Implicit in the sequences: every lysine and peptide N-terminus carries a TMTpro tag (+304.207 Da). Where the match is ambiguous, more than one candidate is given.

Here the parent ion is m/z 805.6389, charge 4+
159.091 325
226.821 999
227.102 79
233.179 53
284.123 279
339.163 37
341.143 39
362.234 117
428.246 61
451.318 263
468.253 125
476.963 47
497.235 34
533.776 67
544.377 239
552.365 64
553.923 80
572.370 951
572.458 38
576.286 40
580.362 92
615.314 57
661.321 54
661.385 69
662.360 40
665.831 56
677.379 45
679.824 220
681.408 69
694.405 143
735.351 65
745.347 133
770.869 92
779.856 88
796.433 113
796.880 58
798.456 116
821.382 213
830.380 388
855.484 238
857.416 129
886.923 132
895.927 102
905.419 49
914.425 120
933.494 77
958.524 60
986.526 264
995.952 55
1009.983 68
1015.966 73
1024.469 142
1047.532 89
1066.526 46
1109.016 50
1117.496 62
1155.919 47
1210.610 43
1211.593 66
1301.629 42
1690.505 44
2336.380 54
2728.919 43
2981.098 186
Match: GPIPEGMWGYDATAMQYNHDETK
Conf.: 99%
Modified residues: only the fixed ones | Formula: C130[13C]14H213N31[15N]4O44S2 | Theoretical neutral mass: 3218.5298 Da | Precursor mass error: -1.0 ppm | Bond coverage: 17 of 22
Peak annotations:
mz,ion
572.370,b_3
159.091,imm. W
284.123,PEG internal
986.526,b_7
451.318,y_1
544.377,a_3
855.484,b_6
1024.469,y_15++
745.347,y_16+++
914.425,y_13++
362.234,b_1
798.456,b_5
796.433,y_4
770.869,y_10++
1047.532,y_6
227.102,PE internal
933.494,y_5
681.408,y_3
735.351,y_9++
552.365,y_2
1117.496,y_16++
958.524,a_7
995.952,y_14++
661.321,y_8-NH3++
905.419,y_13-H2O++
1210.610,y_7

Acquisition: The peptides result from digestion with trypsin. Data were collected on Orbitrap Fusion Lumos.